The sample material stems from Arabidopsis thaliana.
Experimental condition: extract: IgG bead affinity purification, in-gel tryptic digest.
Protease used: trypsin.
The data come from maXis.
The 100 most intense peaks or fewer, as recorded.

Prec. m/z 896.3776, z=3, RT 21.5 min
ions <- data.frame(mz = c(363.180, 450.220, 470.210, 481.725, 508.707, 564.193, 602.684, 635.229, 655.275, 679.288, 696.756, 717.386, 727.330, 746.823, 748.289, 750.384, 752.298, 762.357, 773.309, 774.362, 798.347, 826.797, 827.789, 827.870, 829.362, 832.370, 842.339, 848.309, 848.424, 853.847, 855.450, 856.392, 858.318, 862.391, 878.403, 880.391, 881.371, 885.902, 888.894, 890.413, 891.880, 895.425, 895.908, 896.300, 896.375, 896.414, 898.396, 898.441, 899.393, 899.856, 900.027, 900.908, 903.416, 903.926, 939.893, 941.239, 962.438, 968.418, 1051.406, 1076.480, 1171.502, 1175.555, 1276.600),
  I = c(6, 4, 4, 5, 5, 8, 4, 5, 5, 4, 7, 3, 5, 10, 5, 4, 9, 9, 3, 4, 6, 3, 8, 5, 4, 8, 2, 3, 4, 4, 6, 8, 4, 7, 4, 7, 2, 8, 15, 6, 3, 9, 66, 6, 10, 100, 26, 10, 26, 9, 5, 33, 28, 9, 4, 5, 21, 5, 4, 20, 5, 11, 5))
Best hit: M[+15.9949]TDAEASANGSGESSTVNPQEGTSSEK (0.90)
Monoisotopic mass: 2686.1148 Da; Precursor error: -1.4 ppm; Matched intensity: 16%; Backbone bonds with an ion: 10 of 26; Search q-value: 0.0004; Neutral mass: 2686.111 Da; Stretches of unproven order: M1-E5, S7-G10, G12-S15, P19-T23, S25-K27
Marked peaks:
ion	m/z
y3	363.180
y4	450.220
y9^2	481.725
b5	564.193
b6	635.229
y17^2	862.391
prec^3	896.375
y9	962.438
b11	1051.406
y10	1076.480
y11	1175.555
y12	1276.600